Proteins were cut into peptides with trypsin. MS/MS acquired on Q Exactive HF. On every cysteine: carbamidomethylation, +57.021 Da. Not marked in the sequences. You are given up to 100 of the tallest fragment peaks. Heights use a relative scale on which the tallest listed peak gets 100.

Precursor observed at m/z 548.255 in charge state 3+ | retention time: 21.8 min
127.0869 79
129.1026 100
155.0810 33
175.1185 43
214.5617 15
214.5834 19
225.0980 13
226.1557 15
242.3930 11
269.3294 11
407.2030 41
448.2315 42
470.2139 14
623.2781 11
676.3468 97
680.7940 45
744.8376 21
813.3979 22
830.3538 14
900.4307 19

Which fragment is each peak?
| m/z | ion |
|---|---|
| 127.0869 | a2 |
| 155.0810 | b2 |
| 175.1185 | y1 |
| 225.0980 | int SH |
| 226.1557 | int PK |
| 407.2030 | y6(2+) |
| 448.2315 | y3 |
| 623.2781 | y10(2+) |
| 676.3468 | y5 |
| 680.7940 | y11(2+) |
| 744.8376 | y12(2+) |
| 813.3979 | y6 |
| 830.3538 | b8 |
| 900.4307 | y7 |

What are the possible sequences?
GPKDDETSHEVLCR
Confidence: 99%
Competing matches: nothing close

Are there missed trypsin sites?
1, C-terminal to K3.

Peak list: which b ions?
b2 and b8.

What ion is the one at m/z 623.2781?
The ion observed at m/z 623.2781 is y10(2+). It represents the last 10 residues (DETSHEVLCR), charge 2+.

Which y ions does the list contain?
y1, y3, y5, y6, y7, y10, y11 and y12.